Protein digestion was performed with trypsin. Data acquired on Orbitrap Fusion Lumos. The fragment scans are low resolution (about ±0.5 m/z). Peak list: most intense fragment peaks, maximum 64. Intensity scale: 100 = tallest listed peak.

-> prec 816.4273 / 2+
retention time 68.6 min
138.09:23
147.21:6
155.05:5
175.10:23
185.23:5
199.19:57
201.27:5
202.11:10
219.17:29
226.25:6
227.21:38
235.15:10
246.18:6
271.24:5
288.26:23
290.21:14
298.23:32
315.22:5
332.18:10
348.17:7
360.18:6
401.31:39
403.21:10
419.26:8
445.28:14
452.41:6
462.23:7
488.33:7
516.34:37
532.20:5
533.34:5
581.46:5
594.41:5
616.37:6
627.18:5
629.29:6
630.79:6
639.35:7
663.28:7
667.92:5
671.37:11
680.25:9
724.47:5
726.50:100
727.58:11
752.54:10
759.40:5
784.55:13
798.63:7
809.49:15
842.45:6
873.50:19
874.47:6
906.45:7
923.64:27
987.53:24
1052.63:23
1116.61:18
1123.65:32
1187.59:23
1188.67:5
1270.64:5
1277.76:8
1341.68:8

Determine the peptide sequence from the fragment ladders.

With a charge of 2+, the precursor at m/z 816.4273 amounts to 1630.840 Da as a neutral molecule.

y series | from C-terminus | start H2O + H+ (19.018):
y1 175.10: +156.08 = R
y2 288.26: +113.16 = L/I
y3 401.31: +113.05 = L/I
y5 629.29: +227.98 = a mass that would fit D + L/I, or E + V, or M + P, or N + N
y6 726.50: +97.21 = P
y7 873.50: +147.00 = maybe F, or M(+15.99)
y8 987.53: +114.03 = N
y10 1187.59: +200.06 = a mass that would fit A + E, or L/I + S, or T + V
What remains between the final y ion and the whole peptide (MH+)? 444.26 = a gap, not read here

Starting from a proton (1.007), the b series reads from the N-terminus:
b2 227.21: +226.20 = a mass that would fit E + P, or L/I + L/I
b3 298.23: +71.02 = A
b4 445.28: +147.05 = maybe F, or M(+15.99)
b ion 759.40: +314.12 = a mass that would fit K/Q + W
b ion 906.45: +147.05 = maybe F, or M(+15.99)

Partial sequence: (226.20 Da)A(147.05 Da)(200.06 Da)N(147.05 Da)P(227.98 Da)LLR. L stands for leucine or isoleucine, which have the same mass.

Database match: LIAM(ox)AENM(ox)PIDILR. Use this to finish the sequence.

226.20 = LI (calculated 226.168)
147.05 = M(ox) (calculated 147.035)
200.06 = AE (calculated 200.080)
147.05 = M(ox) (calculated 147.035)
227.98 = ID (calculated 228.111)
The whole peptide comes to 1630.842 Da, against 1630.840 measured.

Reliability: almost certain, 99%
Annotation: 175.10 is y1, 288.26 is y2, 401.31 is y3, 629.29 is y5, 726.50 is y6, 873.50 is y7, 987.53 is y8, 1187.59 is y10, 594.41 is y10 2+, 667.92 is y11 2+, 227.21 is b2, 298.23 is b3, 445.28 is b4, 759.40 is b7, 906.45 is b8, 271.24 is y2-NH3, 199.19 is a2, 488.33 is a5, 516.34 is y4 or b5, 1116.61 is y9 or b10, 727.58 is y6 M+1, 874.47 is y7 M+1, 1188.67 is y10 M+1